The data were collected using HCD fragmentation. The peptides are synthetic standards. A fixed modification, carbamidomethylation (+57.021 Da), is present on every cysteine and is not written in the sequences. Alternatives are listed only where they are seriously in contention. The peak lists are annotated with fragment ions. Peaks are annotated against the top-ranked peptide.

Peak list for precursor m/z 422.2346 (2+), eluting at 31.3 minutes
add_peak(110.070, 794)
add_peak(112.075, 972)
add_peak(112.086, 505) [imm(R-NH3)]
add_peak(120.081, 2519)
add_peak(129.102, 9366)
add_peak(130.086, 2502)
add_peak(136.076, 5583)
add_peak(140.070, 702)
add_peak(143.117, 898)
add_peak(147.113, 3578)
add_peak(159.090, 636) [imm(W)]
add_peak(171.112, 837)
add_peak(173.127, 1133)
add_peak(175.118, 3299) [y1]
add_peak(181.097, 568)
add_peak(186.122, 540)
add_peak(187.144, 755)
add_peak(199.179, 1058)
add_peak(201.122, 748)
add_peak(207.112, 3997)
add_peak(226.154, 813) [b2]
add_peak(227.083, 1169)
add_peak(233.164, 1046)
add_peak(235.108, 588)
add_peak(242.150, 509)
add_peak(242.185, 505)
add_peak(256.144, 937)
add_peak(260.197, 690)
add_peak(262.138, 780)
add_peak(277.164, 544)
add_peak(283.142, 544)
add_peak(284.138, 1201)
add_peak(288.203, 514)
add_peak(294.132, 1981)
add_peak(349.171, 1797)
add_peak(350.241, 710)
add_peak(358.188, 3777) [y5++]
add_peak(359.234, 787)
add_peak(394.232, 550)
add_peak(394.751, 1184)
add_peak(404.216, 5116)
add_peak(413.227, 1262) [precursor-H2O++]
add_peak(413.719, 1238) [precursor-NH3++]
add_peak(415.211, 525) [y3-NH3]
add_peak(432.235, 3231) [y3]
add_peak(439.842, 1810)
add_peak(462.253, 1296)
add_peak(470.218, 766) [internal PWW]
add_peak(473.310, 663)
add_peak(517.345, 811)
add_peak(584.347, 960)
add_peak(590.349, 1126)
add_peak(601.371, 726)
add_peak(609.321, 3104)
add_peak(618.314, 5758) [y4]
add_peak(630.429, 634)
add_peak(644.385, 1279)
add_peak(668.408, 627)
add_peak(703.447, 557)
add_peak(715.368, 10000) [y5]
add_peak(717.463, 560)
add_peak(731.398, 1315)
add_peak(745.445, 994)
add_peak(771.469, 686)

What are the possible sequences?
KPWWAR - 85%